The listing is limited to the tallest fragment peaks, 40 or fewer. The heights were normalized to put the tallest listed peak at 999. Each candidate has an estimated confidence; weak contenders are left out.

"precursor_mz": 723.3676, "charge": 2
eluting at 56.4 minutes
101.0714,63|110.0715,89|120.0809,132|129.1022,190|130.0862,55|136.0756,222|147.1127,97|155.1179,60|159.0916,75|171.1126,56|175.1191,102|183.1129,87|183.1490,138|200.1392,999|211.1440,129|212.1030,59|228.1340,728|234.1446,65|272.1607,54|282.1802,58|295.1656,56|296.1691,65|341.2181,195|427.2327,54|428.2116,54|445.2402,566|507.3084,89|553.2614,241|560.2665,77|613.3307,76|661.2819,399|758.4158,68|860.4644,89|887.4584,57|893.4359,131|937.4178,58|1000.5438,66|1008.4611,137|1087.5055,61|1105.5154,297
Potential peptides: {"NILPN(deam)GLYDPNSK": "almost certain"}
PTMs: deamidation on N5
Monoisotopic mass: 1444.7198 Da
Precursor mass error: +0.6 ppm
Explained intensity: 79%
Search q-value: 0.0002
Protein match: Importin-9 (Ipo9, Q9VGP4)
Protein's organism: Drosophila melanogaster
Peaks accounted for: 129.1022 -> y(1)-H2O+; 130.0862 -> y(1)-NH3+; 136.0756 -> immonium Y; 147.1127 -> y(1)+; 171.1126 -> internal GL; 183.1490 -> internal LP-CO; 200.1392 -> a(2)+; 211.1440 -> internal LP; 212.1030 -> internal PN; 228.1340 -> b(2)+; 234.1446 -> y(2)+; 341.2181 -> b(3)+; 427.2327 -> y(4)-H2O+; 428.2116 -> y(4)-NH3+; 445.2402 -> y(4)+; 553.2614 -> y(10)++; 560.2665 -> y(5)+; 661.2819 -> internal PN(deam)GLYD; 893.4359 -> y(8)+; 1008.4611 -> y(9)+; 1087.5055 -> y(10)-H2O+; 1105.5154 -> y(10)+

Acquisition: Taxonomy: Drosophila melanogaster. The digest was prepared with trypsin. Setup: Q Exactive, HCD.